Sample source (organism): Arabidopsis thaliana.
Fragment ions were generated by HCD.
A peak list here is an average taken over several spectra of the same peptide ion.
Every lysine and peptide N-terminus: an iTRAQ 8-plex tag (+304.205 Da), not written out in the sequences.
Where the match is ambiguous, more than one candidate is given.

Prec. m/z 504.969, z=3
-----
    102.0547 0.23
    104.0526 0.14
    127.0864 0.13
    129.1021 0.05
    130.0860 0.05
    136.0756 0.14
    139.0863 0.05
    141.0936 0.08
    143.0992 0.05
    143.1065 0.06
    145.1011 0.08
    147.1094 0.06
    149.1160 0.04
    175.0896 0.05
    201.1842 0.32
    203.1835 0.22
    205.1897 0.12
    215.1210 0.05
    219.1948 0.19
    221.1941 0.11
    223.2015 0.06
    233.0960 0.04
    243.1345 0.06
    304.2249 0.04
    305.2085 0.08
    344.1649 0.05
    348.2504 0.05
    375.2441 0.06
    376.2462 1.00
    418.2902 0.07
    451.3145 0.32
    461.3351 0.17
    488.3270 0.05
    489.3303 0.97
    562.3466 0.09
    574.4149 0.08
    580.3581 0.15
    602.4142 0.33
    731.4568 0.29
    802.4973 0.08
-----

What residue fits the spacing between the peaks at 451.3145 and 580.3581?
With a residue mass of 129.0426, glutamate (E) matches the gap of 129.0436.

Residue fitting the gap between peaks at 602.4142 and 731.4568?
The gap comes to 129.0426. The residue that fits is glutamate (E), residue mass 129.0426.

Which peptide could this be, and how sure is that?
ALIEAMEK
Match probability: 99%

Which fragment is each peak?
451.3145 [y1]; 580.3581 [y2]; 376.2462 [b1]; 489.3303 [b2]; 602.4142 [b3]; 731.4568 [b4]; 802.4973 [b5]; 562.3466 [y2-H2O]; 348.2504 [a1]; 461.3351 [a2]; 574.4149 [a3]; 243.1345 [int. IE]; 102.0547 [imm. E]; 104.0526 [imm. M]; 305.2085 [tag ion]

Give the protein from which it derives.
Large ribosomal subunit protein eL14y (RPL14B, Q9T043), residues 70 to 77.